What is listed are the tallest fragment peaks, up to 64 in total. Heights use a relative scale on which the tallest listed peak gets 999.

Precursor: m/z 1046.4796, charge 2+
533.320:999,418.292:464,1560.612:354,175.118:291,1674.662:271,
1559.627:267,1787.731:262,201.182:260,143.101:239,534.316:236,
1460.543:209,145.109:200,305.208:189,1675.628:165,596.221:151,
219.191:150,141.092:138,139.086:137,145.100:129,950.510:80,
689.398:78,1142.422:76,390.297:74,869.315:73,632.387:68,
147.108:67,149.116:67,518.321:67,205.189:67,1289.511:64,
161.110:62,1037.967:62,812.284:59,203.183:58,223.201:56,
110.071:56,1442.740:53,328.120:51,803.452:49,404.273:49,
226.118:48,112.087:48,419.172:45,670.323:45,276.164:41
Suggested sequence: (+304.21)-LDVGNFSWGSEC(+57.02)C(+57.02)TR (firm, 99%)
Elemental formula: C81[13C]7H134N25[15N]O29S2
Calculated monoisotopic mass: 2090.9457 Da
Mass error: -0.5 ppm
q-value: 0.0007
Fragment ions: 175.118 -> y1 | 276.164 -> y2 | 596.221 -> y4 | 812.284 -> y6 | 869.315 -> y7 | 1142.422 -> y9 | 1289.511 -> y10 | 1460.543 -> y12 | 1559.627 -> y13 | 1674.662 -> y14 | 418.292 -> b1 | 533.320 -> b2 | 632.387 -> b3 | 689.398 -> b4 | 803.452 -> b5 | 950.510 -> b6 | 419.172 -> y3-NH3 | 390.297 -> a1 | 1037.967 -> p-NH3++ | 112.087 -> R-NH3 immonium | 305.208 -> cleaved tag

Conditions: The proteins were cleaved with trypsin. MS/MS acquired on Q Exactive.